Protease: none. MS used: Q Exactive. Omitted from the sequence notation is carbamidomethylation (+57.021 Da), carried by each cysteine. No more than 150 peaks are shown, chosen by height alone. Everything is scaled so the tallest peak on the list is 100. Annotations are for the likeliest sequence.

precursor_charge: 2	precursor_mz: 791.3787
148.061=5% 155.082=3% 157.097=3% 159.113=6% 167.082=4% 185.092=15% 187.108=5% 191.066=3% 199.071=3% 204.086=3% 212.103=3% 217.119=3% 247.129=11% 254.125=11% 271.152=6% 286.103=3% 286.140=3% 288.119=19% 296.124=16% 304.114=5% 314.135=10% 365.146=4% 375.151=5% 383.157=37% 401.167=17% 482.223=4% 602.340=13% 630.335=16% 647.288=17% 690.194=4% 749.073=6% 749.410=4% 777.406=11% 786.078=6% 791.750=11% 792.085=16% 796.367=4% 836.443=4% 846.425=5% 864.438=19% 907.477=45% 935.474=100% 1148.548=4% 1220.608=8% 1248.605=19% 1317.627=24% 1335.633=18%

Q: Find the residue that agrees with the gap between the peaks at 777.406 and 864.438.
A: Gap: 87.032 | Match: serine (S) | Residue mass: 87.032

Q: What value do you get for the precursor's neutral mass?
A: Evaluating 2 × (m/z − 1.00728) gives 1580.743 Da.

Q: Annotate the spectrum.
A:
y1: 148.06
y2: 247.13
y6: 647.29
b2: 271.15
b5: 630.34
b6: 777.41
b7: 864.44
b8: 935.47
b11: 1248.61
b12: 1335.63
b2-NH3: 254.13
b7-H2O: 846.43
b12-H2O: 1317.63
a5: 602.34
a6: 749.41
a7: 836.44
a8: 907.48
a11: 1220.61
internal PS-CO: 157.10
internal SV-CO: 159.11
internal PS-H2O: 167.08
internal PS: 185.09
internal SV: 187.11
internal SES-H2O: 286.10
internal PSE-H2O: 296.12
internal SES: 304.11
internal PSE: 314.14
internal PSES: 401.17

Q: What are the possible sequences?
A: {"NRPYVFSAPSESVE": "very strong, 99%"}